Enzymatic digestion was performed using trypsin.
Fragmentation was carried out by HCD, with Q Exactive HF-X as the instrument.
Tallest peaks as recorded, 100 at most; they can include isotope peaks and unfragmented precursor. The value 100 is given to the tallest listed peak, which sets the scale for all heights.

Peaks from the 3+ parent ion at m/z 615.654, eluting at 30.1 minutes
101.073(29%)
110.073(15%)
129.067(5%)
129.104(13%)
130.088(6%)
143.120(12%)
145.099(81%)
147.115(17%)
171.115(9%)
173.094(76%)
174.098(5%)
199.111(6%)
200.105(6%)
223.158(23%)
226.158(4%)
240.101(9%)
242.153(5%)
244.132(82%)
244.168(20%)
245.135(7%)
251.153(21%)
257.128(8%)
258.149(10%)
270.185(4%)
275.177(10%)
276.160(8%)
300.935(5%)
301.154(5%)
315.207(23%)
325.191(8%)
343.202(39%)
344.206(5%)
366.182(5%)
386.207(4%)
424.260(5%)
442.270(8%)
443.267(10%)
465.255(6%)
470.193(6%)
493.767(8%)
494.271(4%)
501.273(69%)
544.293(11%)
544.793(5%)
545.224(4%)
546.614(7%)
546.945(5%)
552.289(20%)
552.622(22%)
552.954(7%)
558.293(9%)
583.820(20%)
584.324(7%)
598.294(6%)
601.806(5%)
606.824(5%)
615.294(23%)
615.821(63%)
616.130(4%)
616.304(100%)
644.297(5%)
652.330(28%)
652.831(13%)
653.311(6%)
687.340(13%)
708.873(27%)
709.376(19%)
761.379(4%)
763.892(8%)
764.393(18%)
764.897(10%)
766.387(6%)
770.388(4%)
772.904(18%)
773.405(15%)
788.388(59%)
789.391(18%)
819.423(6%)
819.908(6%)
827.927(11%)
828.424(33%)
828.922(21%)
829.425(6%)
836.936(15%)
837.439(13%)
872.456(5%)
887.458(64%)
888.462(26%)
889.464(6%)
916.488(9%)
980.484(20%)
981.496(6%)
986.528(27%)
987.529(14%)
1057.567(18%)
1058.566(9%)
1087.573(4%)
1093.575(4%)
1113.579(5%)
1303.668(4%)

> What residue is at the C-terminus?
The residue is lysine (K).

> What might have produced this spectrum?
TAQQLTDTPKEEQVEK (0.99)

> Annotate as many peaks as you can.
101.073 (imm(Q)) | 129.104 (y1-H2O) | 130.088 (y1-NH3) | 145.099 (a2) | 147.115 (y1) | 173.094 (b2) | 174.098 (b2 13C) | 258.149 (y2-H2O) | 276.160 (y2) | 301.154 (b3) | 493.767 (y8^2) | 494.271 (y8^2 13C) | 544.293 (y9^2) | 544.793 (y9^2 13C) | 601.806 (y10^2) | 652.330 (y11^2) | 652.831 (y11^2 13C) | 708.873 (y12^2) | 709.376 (y12^2 13C) | 761.379 (y6) | 763.892 (y13-H2O^2) | 764.393 (y13-NH3^2) | 764.897 (y13-NH3^2 13C) | 772.904 (y13^2) | 773.405 (y13^2 13C) | 827.927 (y14-H2O^2) | 828.424 (y14-NH3^2) | 828.922 (y14-NH3^2 13C) | 829.425 (y14-NH3^2 13C2) | 836.936 (y14^2) | 837.439 (y14^2 13C) | 872.456 (y15^2) | 986.528 (y8) | 987.529 (y8 13C) | 1087.573 (y9)
Likely also present: TAAVVTEDAQPK [z=2] - 244.132 (b3) | 244.168 (y2) | 343.202 (b4) | 442.270 (b5) | 443.267 (y4) | 558.293 (y5) | 687.340 (y6) | 788.388 (y7) | 887.458 (y8) | 1057.567 (y10)